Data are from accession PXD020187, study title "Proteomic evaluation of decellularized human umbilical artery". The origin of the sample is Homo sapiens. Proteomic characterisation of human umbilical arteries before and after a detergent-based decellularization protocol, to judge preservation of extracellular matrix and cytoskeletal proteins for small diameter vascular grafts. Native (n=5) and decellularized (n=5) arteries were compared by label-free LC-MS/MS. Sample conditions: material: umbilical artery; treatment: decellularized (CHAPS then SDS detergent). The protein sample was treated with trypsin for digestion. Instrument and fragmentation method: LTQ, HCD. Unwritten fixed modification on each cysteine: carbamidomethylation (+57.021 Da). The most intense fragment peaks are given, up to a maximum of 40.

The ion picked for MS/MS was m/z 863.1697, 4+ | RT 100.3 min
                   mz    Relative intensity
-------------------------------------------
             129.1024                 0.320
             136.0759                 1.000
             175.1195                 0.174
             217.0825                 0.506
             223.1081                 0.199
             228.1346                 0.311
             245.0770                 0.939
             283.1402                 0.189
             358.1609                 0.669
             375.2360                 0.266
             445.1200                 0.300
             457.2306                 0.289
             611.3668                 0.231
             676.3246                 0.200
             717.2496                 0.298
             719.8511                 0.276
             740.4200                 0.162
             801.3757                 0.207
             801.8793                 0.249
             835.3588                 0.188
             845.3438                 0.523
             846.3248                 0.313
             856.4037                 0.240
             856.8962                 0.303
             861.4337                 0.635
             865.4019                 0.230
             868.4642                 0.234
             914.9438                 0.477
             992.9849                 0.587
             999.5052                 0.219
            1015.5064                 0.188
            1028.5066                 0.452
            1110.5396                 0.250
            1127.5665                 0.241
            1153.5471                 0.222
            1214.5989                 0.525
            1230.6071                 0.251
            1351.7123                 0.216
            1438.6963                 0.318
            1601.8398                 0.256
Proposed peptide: DELVKFEPGQSYAGVVQYSHSQMQEHVSLR selected as M+1
P(correct): 90%
Modifications: none; Theoretical neutral mass: 3447.6518 Da; Share of listed intensity explained: 81%; Taxon: Homo sapiens; Neutral mass: 3448.650 Da (M+1 peak); Order not shown by the fragments: D1-E2, K5-E7, P8-G9, G14-V15, H26-V27, S28-L29
Fragment matches:
- Y immonium, 136.0759
- y1, 175.1195
- a2, 217.0825
- internal VQ, 228.1346
- b2, 245.0770
- internal PGQ, 283.1402
- b3, 358.1609
- y3, 375.2360
- b4, 457.2306
- y5, 611.3668
- y11^2, 676.3246
- y12^2, 719.8511
- y6, 740.4200
- y13^2, 801.3757
- b15-H2O^2, 801.8793
- y14-H2O^2, 856.4037
- y14-NH3^2, 856.8962
- b7, 861.4337
- y14^2, 865.4019
- y7, 868.4642
- y15^2, 914.9438
- y17^2, 992.9849
- y8, 999.5052
- b9, 1015.5064
- y18^2, 1028.5066
- y9-NH3, 1110.5396
- y9, 1127.5665
- y20^2, 1153.5471
- y10, 1214.5989
- b11, 1230.6071
- y12, 1438.6963